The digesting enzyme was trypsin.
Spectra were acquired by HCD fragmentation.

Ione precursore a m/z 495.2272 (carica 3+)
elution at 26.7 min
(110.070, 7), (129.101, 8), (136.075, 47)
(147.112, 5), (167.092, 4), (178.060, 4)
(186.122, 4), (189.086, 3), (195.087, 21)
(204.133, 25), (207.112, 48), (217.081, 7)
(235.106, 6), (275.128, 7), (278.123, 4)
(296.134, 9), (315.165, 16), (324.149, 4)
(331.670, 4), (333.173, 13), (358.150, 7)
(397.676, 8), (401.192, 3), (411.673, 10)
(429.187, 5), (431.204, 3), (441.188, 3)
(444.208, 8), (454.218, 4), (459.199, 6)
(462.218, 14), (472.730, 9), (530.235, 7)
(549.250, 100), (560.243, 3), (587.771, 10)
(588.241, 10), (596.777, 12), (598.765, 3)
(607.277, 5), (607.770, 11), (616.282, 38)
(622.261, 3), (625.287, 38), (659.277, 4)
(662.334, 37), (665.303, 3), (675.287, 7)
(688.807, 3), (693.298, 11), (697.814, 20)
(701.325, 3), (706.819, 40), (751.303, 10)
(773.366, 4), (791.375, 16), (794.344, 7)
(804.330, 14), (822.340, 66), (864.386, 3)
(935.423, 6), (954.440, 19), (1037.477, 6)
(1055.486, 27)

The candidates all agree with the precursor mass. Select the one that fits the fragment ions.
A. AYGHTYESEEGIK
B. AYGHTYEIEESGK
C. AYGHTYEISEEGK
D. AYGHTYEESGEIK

Best fit: C

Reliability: near certain, 99%
Identified fragments:
  549.25 y5
  822.34 b7
  207.11 a2
  136.08 Imm-Y
  706.82 y12++
  616.28 y11-H2O++
  625.29 y11++
  662.33 y6
  1055.49 y9
  204.13 y2
  195.09 internal-GH
  697.81 y12-H2O++
  954.44 y8
  315.17 y3-H2O
  791.38 y7
  804.33 b7-H2O
  462.22 y4
  333.17 y3
  596.78 y10++
  693.30 b6
  587.77 y10-H2O++
  411.67 b7++
  296.13 internal-GHT
  129.10 y1-H2O
  444.21 y4-H2O
  530.24 b5
  794.34 a7
  110.07 Imm-H
  217.08 internal-SE
  275.13 y5++
  358.15 internal-YGH
  675.29 b6-H2O
  935.42 b8
  1037.48 y9-H2O
  459.20 internal-YGHT
  235.11 b2
  147.11 y1
  429.19 b4
  167.09 y3++
  773.37 y7-H2O
  186.12 y2-H2O
  278.12 internal-GHT-H2O
  331.67 y6++
  189.09 internal-SE-CO
  665.30 a6
  401.19 a4